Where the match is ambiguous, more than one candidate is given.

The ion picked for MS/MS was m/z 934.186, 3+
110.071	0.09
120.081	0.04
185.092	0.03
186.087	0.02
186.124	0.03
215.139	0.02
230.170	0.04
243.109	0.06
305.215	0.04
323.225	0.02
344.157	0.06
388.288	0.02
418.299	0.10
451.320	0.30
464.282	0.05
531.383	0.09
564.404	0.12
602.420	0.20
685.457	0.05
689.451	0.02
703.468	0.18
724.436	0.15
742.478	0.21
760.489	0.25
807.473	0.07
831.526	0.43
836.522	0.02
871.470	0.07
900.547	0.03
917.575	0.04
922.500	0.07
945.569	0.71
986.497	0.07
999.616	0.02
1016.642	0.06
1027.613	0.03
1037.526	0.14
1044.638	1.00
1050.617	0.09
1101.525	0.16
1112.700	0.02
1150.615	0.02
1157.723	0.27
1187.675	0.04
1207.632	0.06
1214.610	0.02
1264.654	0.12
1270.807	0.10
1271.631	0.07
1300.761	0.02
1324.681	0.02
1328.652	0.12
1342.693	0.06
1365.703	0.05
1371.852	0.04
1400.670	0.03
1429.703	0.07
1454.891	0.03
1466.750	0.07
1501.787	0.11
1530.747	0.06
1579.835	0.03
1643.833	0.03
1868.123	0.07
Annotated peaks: 186.087 -> AN internal | 215.139 -> LT internal | 243.109 -> GAN internal | 305.215 -> whole tag | 344.157 -> TGAN internal | 418.299 -> b_1 | 451.320 -> y_1 | 531.383 -> b_2 | 564.404 -> y_2 | 602.420 -> b_3 | 685.457 -> b_4-H2O | 703.468 -> b_4 | 724.436 -> y_3 | 742.478 -> b_5-H2O | 760.489 -> b_5 | 807.473 -> y_4-CH4SO | 831.526 -> b_6 | 871.470 -> y_4 | 917.575 -> a_7 | 922.500 -> y_5-CH4SO | 945.569 -> b_7 | 986.497 -> y_5 | 1016.642 -> a_8 | 1027.613 -> b_8-NH3 | 1037.526 -> y_6-CH4SO | 1044.638 -> b_8 | 1101.525 -> y_6 | 1150.615 -> y_7-CH4SO | 1157.723 -> b_9 | 1207.632 -> y_8-CH4SO | 1214.610 -> y_7 | 1264.654 -> y_9-CH4SO | 1270.807 -> b_10 | 1271.631 -> y_8 | 1328.652 -> y_9 | 1365.703 -> y_10-CH4SO | 1371.852 -> b_11 | 1429.703 -> y_10 | 1454.891 -> b_12-H2O | 1466.750 -> y_11-CH4SO | 1530.747 -> y_11 | 1579.835 -> y_12-CH4SO | 1643.833 -> y_12
Leading candidate: [TMTpro]-ILATGANVILTTGGIDDM[Oxidation]C[Carbamidomethyl]LK[TMTpro]
Confidence: confident
Modified residues: a TMTpro tag on the N-terminus, oxidation on M18, carbamidomethylation on C19 and a TMTpro tag on K21; Elemental formula: C109[13C]14H212N26[15N]4O38S2; Bond coverage: 20 of 20; Protein: T-complex protein 1 subunit alpha (Tcp1, P28480); Position in protein: 278-298; Taxon: Rattus norvegicus; Residues the ladder does not order: none

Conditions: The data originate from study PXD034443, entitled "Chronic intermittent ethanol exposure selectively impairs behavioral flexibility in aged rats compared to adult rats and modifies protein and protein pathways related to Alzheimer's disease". The sample was prepared from Rattus norvegicus. Experimental condition: material: hippocampus; time: young adult (8 weeks old at start); tmt mix: ethanol gavage and water gavage rats; fraction: 14. The digesting enzyme was trypsin. Instrument of acquisition: Q Exactive HF.